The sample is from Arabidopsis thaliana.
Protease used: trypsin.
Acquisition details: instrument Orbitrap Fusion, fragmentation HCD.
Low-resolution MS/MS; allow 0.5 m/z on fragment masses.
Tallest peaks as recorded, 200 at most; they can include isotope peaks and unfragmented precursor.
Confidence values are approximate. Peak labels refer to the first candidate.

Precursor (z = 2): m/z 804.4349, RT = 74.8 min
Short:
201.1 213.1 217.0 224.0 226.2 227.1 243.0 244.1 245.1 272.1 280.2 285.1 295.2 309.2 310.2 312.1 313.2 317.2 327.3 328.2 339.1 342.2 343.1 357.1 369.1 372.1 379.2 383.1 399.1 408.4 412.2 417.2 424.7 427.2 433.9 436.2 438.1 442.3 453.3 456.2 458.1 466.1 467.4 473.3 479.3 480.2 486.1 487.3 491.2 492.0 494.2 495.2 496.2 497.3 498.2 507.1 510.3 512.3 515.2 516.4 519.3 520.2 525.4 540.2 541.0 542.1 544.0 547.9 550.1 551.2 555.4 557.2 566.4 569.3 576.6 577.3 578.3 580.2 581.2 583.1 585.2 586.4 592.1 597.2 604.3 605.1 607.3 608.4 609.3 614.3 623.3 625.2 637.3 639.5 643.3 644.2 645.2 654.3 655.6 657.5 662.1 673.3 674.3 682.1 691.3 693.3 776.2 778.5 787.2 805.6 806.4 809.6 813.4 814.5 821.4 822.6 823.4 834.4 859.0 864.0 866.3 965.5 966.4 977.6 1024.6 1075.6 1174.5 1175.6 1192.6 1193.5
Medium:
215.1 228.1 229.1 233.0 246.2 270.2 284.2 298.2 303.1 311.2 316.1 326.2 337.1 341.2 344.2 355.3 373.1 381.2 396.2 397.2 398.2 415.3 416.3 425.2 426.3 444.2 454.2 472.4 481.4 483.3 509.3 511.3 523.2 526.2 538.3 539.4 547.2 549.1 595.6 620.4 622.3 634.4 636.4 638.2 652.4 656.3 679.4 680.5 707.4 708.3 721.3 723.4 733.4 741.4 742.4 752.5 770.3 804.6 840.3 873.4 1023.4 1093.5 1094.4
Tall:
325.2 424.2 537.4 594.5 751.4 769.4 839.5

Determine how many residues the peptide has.
16 residues long.

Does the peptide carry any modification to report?
Negative.

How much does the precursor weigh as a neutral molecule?
In daltons, 1606.855, from (m/z − 1.00728) × 2.

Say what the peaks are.
y2 +LN = 246.2 | y3 +G = 303.1 | y4 +I = 416.3 | y5 +V = 515.2 | y6 +Q = 643.3 | y7 +V = 742.4 | y8 +P = 839.5 | b2 +VD = 215.1 | b3 +E = 344.2 | b4 +A = 415.3 | b6 +GP = 569.3 | b7 +S = 656.3 | b8 +I = 769.4 | b9 +P = 866.3 | b10 +V = 965.5 | b11 +Q = 1093.5 | b12 +V = 1192.6 | y2-H2O = 228.1 | y4-H2O = 398.2 | y5-H2O = 497.3 | b5-H2O = 454.2 | b6-H2O = 551.2 | b7-H2O = 638.2 | b8-H2O = 751.4 | b11-H2O = 1075.6 | a3 = 316.1 | a5 = 444.2 | y4+i = 417.2 | b8-H2O+i = 752.5 | b8+i = 770.3 | b11+i = 1094.4 | b12+i = 1193.5

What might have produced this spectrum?
VDEAGPSIPVQVIGLN
P(correct): 99%

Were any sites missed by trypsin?
None.

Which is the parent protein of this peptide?
Translation initiation factor IF-2, chloroplastic (At1g17220, Q9SHI1), residues 731 to 746; the same sequence is also encoded elsewhere (other genes: 1).